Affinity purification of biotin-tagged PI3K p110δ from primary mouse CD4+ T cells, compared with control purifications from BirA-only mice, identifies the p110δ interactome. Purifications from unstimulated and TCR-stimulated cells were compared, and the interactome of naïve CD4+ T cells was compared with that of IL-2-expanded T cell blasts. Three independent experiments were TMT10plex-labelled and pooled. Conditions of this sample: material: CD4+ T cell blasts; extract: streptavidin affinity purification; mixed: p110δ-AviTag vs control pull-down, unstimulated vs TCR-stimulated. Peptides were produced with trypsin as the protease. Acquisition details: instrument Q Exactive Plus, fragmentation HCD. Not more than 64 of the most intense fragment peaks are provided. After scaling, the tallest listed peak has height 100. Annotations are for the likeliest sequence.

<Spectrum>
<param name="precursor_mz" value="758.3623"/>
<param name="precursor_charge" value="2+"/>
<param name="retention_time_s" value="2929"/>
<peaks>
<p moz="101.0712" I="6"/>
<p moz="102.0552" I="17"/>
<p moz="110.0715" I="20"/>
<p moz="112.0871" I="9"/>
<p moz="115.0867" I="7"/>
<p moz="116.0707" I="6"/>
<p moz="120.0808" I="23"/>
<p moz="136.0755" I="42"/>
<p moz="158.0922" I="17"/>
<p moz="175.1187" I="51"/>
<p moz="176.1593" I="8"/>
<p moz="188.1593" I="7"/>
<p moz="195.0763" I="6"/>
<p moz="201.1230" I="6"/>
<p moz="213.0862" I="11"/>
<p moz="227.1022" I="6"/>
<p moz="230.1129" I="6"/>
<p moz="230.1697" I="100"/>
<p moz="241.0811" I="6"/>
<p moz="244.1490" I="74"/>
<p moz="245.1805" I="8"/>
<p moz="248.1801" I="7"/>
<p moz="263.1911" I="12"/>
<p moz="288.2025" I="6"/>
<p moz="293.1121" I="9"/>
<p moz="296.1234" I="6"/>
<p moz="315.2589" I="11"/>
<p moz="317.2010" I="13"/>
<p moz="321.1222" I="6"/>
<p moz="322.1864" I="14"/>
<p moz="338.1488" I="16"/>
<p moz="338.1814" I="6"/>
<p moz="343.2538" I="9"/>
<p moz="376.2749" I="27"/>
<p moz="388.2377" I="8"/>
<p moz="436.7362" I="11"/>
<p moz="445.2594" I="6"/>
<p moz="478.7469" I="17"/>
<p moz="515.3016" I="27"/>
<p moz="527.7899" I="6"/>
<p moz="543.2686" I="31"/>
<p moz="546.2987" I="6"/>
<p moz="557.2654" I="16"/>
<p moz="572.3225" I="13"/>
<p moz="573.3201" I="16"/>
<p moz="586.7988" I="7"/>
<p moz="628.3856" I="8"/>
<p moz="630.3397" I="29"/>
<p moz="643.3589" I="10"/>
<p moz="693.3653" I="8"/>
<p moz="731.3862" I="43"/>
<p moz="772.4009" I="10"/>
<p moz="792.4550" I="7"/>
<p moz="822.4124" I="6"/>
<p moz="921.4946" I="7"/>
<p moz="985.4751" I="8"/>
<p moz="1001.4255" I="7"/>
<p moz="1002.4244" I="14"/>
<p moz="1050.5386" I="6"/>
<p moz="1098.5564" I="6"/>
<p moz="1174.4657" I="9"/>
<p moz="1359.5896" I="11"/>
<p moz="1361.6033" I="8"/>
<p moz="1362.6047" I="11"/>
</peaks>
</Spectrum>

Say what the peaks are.
175.1187 = y1 +R | 338.1488 = y2 +M[+31.9898] | 1001.4255 = y7 | 343.2538 = b1 +[+229.1629]-L | 515.3016 = b3 +GD | 628.3856 = b4 +L | 158.0922 = y1-NH3 | 321.1222 = y2-NH3 | 315.2589 = a1 | 102.0552 = imm E | 112.0871 = imm R-NH3 | 136.0755 = imm Y | 230.1697 = whole tag

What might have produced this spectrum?
[+229.1629]-LGDLYEEEM[+31.9898]R, highly likely

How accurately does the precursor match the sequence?
The calculated m/z is 758.3636, so the error is -1.7 ppm.